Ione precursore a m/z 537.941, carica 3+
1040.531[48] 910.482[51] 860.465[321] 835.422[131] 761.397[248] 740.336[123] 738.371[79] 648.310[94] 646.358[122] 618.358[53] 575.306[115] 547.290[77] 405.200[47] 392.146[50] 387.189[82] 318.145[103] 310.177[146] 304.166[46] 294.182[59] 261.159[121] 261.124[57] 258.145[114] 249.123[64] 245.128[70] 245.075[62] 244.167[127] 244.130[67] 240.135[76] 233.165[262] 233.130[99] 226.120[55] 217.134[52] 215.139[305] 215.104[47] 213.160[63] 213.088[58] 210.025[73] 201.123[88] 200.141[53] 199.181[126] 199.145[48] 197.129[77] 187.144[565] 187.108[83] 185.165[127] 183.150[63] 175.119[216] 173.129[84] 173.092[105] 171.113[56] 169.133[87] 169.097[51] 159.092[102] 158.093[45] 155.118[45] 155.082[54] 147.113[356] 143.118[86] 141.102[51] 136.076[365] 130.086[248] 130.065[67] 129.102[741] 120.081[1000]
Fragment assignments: 120.081 is Imm-F; 129.102 is y1-H2O; 136.076 is Imm-Y; 147.113 is y1; 130.086 is y1-NH3; 835.422 is y7; 646.358 is b6; 575.306 is y5; 258.145 is y2-H2O; 318.145 is internal PYG; 387.189 is y3-H2O; 738.371 is y6; 547.290 is b5; 244.130 is b2; 226.120 is b2-H2O; 405.200 is y3; 304.166 is internal VFG
Suggested sequence: KDVFGVMPYGIEEK
Est. probability: 99%
Runners-up: none
Modified residues: none
Formula: C74H114N16O22S
Intensity explained: 43%
From protein: Uncharacterized protein (TDE_1307, Q73N49)
Location: 279-292
Order taken from the database: K1-D2, V3-G5, G10-I11

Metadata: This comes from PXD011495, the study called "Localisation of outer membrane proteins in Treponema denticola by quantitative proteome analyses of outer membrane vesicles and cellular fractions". This one is from Treponema denticola ATCC 35405. Sample details: strain: ATCC 35405. Digested with trypsin. Which instrument and fragmentation? Q Exactive and HCD.